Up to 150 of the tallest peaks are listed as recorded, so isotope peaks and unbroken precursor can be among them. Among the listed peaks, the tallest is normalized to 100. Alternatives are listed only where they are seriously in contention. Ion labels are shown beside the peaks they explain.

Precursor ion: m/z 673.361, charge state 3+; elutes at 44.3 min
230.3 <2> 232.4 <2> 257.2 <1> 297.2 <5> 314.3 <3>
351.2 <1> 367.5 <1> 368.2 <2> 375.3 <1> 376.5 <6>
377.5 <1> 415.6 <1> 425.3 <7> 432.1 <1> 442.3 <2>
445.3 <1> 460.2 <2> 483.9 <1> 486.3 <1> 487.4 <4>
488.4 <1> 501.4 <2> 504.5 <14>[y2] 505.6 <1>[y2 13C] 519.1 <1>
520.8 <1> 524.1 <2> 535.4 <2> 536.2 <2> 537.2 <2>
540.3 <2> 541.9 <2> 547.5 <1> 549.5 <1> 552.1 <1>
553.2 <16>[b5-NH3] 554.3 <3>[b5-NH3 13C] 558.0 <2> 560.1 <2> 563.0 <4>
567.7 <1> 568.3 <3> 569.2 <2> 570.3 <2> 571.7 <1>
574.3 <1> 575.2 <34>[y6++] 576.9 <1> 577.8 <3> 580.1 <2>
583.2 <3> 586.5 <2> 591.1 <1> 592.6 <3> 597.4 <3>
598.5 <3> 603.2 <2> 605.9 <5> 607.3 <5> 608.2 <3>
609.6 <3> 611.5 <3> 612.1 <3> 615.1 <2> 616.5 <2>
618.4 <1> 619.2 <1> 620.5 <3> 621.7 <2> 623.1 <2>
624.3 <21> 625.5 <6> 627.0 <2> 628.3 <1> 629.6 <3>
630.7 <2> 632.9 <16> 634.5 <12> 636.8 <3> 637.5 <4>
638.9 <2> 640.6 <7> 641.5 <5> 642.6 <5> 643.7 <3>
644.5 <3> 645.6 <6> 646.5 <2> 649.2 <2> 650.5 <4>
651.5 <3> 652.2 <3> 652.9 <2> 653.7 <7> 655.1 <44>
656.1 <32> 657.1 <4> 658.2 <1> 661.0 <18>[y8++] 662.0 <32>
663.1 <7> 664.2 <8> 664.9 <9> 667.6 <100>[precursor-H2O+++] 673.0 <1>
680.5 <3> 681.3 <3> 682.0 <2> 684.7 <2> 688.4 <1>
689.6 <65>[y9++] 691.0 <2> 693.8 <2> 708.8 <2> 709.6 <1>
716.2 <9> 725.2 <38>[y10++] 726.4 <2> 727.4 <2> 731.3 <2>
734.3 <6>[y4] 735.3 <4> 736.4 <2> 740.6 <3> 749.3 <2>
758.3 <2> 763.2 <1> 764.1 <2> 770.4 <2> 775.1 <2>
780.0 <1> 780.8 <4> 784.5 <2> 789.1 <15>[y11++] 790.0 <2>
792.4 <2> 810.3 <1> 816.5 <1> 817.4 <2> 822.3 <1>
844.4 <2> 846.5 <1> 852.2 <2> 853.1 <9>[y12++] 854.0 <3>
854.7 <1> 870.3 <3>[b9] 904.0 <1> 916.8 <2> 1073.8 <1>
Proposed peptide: QGQQQAGGDGK(+229.16)TEQK(+229.16)
P(correct): 99%
Formula: C77[13C]8H142N24[15N]2O30; Calculated mass: 2017.0594 Da; Share of listed intensity explained: 40%; Protein match: Heterogeneous nuclear ribonucleoprotein U (Hnrnpu, Q8VEK3); Protein positions: 200-214; Observed mass: 2017.061 Da; Order not shown by the fragments: Q1-Q3, G8-D9, G10-K11, T12-E13, Q14-K15

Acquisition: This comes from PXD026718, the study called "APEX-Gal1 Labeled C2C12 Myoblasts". The sample under study is from Mus musculus. Protease used: trypsin. Which instrument and fragmentation? Orbitrap Fusion and CID. Low-resolution MS/MS; allow 0.5 m/z on fragment masses.